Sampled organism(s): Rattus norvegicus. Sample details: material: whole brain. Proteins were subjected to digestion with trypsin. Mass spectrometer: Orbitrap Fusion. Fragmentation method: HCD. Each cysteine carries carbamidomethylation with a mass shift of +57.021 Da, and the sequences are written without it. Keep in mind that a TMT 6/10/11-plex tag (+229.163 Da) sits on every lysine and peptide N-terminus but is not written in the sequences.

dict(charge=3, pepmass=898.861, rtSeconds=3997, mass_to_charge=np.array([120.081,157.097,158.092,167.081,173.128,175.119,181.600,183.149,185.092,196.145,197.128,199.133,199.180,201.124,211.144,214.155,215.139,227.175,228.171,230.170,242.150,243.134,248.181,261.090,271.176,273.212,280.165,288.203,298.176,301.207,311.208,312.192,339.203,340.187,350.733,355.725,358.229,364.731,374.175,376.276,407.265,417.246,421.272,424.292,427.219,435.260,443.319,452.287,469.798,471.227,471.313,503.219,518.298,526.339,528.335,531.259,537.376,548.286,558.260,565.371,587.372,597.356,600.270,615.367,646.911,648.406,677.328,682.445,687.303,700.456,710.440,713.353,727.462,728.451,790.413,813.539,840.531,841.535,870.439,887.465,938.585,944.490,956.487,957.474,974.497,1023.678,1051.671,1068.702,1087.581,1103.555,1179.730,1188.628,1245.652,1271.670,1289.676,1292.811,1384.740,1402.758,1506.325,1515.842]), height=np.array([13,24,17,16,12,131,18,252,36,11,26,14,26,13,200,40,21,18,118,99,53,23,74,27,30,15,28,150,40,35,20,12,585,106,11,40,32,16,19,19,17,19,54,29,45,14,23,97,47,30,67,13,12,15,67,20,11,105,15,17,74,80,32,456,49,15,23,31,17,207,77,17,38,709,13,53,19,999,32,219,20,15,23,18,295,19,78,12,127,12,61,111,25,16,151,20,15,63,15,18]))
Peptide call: AGLGSIIPLQLLTTLSPLEMELR
ID confidence: 99%
Modified residues: only the fixed ones; Elemental formula: C119[13C]4H213N28[15N]O35S; Monoisotopic mass: 2693.5604 Da; Explained intensity: 89%; Cleavages seen: 22 of 22; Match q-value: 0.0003; Observed mass: 2693.561 Da; Order not fixed by the main ion series: none
Ions assigned: b7 841.535 | b6 728.451 | int(PLQ) 339.203 | b5 615.367 | y8 974.497 | int(IP-CO) 183.149 | y7 887.465 | a6 700.456 | int(IP) 211.144 | y11 1289.676 | y2 288.203 | y1 175.119 | y9 1087.581 | y10 1188.628 | int(PLE) 340.187 | y4 548.286 | intact tag 230.170 | int(IPLQ) 452.287 | b5-H2O 597.356 | b9 1051.671 | b6-H2O 710.440 | a5 587.372 | b4 528.335 | b3 471.313 | y12 1402.758 | b10 1179.730 | int(LQ) 242.150 | a7 813.539 | int(SPLE) 427.219 | int(LQ-CO) 214.155 | int(LSP) 298.176 | int(SP) 185.092 | b1 301.207 | int(PLEME) 600.270 | b2 358.229 | y7-NH3 870.439 | y2-NH3 271.176 | int(PLEM) 471.227 | int(LSP-H2O) 280.165 | int(EM) 261.090 | int(II-CO) 199.180 | int(LT-H2O) 197.128 | int(SP-CO) 157.097 | int(LE) 243.134 | y5 677.328 | y8-H2O 956.487 | a3 443.319 | int(LT) 215.139 | b11 1292.811 | b8 938.585 | y4-NH3 531.259 | int(LEM) 374.175 | a9 1023.678 | y3 417.246 | int(II) 227.175 | y8-NH3 957.474 | y13 1515.842 | int(PLQLL) 565.371 | y1-NH3 158.092 | int(PLEMEL) 713.353 | y11-H2O 1271.670 | int(SP-H2O) 167.081 | y12-H2O 1384.740 | a1 273.212 | int(LEME) 503.219 | y6 790.413 | int(SI) 201.124 | int(SI-CO) 173.128